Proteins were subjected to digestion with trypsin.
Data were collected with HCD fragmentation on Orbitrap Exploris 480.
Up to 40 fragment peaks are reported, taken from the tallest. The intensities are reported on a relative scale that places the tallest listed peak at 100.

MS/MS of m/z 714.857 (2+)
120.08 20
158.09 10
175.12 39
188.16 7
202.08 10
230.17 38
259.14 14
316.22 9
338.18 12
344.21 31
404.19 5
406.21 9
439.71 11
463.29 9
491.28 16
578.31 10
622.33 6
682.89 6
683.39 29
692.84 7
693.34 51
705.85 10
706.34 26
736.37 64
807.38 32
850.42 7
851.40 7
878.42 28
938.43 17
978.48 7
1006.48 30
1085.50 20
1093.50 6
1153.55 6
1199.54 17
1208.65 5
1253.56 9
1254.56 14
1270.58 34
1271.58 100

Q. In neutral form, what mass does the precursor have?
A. M = (m/z − 1.00728) × 2 = 1427.699 Da.

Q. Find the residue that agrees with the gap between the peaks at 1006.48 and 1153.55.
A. The residue mass of phenylalanine (F) is 147.07, which matches the gap of 147.07.

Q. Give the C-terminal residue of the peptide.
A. Arginine, written R.

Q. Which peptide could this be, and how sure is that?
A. [TMT6plex]-NFSDNAQFTR 99%

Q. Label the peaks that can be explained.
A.
736.37,y6
693.34,b4
175.12,y1
230.17,tag ion
807.38,b5
344.21,b1
1006.48,b7
878.42,b6
706.34,precursor-NH3^2
120.08,F immonium
1085.50,y9
938.43,y8
491.28,b2
259.14,y2-NH3
578.31,b3
705.85,precursor-H2O^2
158.09,y1-NH3
406.21,y3-NH3
463.29,a2
316.22,a1
850.42,a6
978.48,a7
851.40,y7
1153.55,b8
622.33,y5

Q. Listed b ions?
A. b1, b2, b3, b4, b5, b6, b7 and b8.

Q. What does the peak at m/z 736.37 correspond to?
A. The peak at m/z 736.37 is y6: the last 6 residues (NAQFTR), charge 1+.

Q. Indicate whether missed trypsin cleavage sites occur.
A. Missed sites: 0.

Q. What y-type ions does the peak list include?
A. y1, y5, y6, y7, y8 and y9.